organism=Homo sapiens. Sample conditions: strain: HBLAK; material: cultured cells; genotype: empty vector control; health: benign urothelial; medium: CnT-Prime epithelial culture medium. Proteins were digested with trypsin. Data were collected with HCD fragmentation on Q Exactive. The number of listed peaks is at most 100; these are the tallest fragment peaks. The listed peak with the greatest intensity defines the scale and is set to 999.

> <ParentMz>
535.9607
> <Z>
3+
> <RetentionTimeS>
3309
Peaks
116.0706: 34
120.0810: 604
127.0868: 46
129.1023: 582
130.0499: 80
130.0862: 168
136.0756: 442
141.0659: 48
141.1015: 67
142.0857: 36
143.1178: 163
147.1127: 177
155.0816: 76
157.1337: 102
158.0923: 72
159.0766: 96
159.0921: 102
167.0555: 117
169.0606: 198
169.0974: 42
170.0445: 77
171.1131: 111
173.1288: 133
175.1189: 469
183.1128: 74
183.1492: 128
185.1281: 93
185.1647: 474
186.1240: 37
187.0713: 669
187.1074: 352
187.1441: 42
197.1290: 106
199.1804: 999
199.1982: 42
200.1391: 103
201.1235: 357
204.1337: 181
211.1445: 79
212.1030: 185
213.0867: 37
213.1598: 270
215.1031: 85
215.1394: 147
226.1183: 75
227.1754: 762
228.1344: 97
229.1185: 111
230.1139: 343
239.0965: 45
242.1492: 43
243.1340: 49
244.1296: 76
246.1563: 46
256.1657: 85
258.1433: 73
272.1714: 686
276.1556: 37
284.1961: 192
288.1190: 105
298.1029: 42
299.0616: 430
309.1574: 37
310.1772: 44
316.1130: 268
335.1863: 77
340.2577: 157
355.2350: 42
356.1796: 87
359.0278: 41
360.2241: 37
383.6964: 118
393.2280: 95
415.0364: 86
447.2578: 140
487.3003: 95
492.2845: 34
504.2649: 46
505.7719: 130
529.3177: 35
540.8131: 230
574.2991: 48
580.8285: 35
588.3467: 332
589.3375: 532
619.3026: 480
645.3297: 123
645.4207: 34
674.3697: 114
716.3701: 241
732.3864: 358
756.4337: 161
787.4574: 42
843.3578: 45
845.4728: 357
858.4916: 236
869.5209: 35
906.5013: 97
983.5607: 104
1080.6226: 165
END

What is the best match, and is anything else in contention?
(ac)-SGELPPNINIKEPR (99%)

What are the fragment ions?
130.0499 (b1); 158.0923 (y1-NH3); 159.0766 (a2); 169.0606 (b2-H2O); 175.1189 (y1); 187.0713 (b2); 272.1714 (y2); 288.1190 (a3); 298.1029 (b3-H2O); 309.1574 (int(PPN)); 316.1130 (b3); 492.2845 (y8++); 540.8131 (y9++); 580.8285 (y10-NH3++); 589.3375 (y10++); 716.3701 (b13++); 756.4337 (y6); 869.5209 (y7); 983.5607 (y8); 1080.6226 (y9)

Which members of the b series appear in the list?
b1, b2, b3 and b13.

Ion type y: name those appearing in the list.
y1, y2, y6, y7, y8, y9 and y10.

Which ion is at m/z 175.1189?
The peak at m/z 175.1189 is assigned to y1, which represents the last residue (R), charge 1+.